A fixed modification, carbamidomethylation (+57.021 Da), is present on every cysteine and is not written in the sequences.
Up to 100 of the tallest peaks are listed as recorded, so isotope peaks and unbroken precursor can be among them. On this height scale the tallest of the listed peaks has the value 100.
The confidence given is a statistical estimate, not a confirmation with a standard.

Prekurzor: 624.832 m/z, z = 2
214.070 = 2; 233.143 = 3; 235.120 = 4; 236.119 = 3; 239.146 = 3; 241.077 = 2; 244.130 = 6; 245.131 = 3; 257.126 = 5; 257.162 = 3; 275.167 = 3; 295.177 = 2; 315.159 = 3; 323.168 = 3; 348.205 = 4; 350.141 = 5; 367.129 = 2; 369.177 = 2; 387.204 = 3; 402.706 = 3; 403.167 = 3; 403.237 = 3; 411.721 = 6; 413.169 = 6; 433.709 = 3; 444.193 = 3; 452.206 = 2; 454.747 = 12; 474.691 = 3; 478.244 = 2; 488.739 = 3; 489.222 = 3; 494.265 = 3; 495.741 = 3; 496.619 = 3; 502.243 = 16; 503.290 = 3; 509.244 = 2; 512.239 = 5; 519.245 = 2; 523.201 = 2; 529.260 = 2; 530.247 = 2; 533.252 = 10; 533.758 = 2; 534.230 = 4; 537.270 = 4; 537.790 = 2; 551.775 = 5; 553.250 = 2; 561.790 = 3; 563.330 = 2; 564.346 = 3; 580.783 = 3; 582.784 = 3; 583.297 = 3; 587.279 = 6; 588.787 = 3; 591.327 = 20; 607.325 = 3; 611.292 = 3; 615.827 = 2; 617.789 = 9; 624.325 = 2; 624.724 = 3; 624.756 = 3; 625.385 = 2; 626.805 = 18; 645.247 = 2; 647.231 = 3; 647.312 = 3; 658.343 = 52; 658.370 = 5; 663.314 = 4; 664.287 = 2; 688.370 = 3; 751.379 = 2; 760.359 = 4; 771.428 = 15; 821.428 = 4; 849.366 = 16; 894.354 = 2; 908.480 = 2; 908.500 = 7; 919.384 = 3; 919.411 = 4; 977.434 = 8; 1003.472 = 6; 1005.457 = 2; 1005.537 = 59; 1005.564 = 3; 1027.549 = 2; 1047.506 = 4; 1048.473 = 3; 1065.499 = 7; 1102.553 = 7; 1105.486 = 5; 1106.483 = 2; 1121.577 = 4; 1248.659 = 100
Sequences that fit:
#1 KDPHIPADEVK	98%
Modified residues: none; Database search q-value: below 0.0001; Protein match: Carboxymethylenebutenolidase (CCNA_00511, A0A0H3C611); Organism: Caulobacter vibrioides; Order taken from the database: K1-D2, A7-E9
Peaks accounted for: 244.130 b2, 323.168 b3-H2O, 348.205 int PHI, 413.169 int PADE, 454.747 y8 2+, 478.244 b4, 494.265 y9-H2O 2+, 502.243 b9 2+, 512.239 int PADEV, 551.775 b10 2+, 563.330 a5, 591.327 b5, 615.827 parent-H2O 2+, 658.343 y6, 688.370 b6, 771.428 y7, 908.480 y8, 1003.472 b9, 1005.537 y9, 1102.553 b10, 1248.659 parent

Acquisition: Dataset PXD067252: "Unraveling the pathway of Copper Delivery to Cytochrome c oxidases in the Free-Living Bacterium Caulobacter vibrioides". The sample is from Caulobacter vibrioides NA1000. Recorded for this sample: strain: NA1000; material: whole cells. The peptides result from digestion with trypsin. Instrument used: timsTOF Pro.